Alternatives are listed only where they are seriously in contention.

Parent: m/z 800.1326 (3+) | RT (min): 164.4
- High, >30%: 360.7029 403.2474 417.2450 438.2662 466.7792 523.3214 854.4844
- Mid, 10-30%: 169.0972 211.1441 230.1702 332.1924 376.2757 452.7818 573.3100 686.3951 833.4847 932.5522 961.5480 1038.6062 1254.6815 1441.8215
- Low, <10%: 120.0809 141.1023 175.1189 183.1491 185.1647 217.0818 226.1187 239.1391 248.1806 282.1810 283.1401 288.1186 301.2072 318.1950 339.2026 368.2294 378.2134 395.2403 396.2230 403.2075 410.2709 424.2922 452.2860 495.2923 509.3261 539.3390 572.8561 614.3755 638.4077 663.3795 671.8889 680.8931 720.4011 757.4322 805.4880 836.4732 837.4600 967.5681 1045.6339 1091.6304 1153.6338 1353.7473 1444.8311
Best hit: (tmt)-AHPQGLVLVTDAIPALGLGNGR, probability 99%
Modifications: a TMT 6/10/11-plex tag on the N-terminus | Molecular formula: C104[13C]4H181N30[15N]O30 | Theoretical neutral mass: 2397.3695 Da | Share of listed intensity explained: 81% | Organism: Homo sapiens | Precursor neutral mass: 2397.376 Da
Fragment assignments:
ion	m/z
int. PA-CO	141.1023
int. PA	169.0972
y1	175.1189
int. IP-CO	183.1491
int. IP	211.1441
int. TD	217.0818
int. PQ	226.1187
whole tag	230.1702
int. AIP	282.1810
int. PQG	283.1401
int. TDA	288.1186
b1	301.2072
b4++	332.1924
int. PALG	339.2026
b5++	360.7029
int. PQGL	396.2230
y4	403.2075
a2	410.2709
b6++	417.2450
b2	438.2662
int. PALGL	452.2860
b7++	466.7792
int. PQGLV	495.2923
b8++	523.3214
b9++	572.8561
y6	573.3100
b10-H2O++	614.3755
b4	663.3795
b11-H2O++	671.8889
b11++	680.8931
y7	686.3951
b5	720.4011
y8	757.4322
a6	805.4880
b6	833.4847
y9-NH3	837.4600
y9	854.4844
b7	932.5522
y10	967.5681
y11	1038.6062
b8	1045.6339
y12	1153.6338
y13	1254.6815
y14	1353.7473

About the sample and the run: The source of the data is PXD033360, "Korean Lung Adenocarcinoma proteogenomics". The sample derives from Homo sapiens. Sample conditions: material: lung tissue; clinical group: never-smoker lung adenocarcinoma without EGFR or ALK alteration; extract: tryptic peptides, high-pH reversed-phase fraction, global proteome; fraction: 16. The protease used was trypsin. Data were collected with HCD fragmentation on Q Exactive.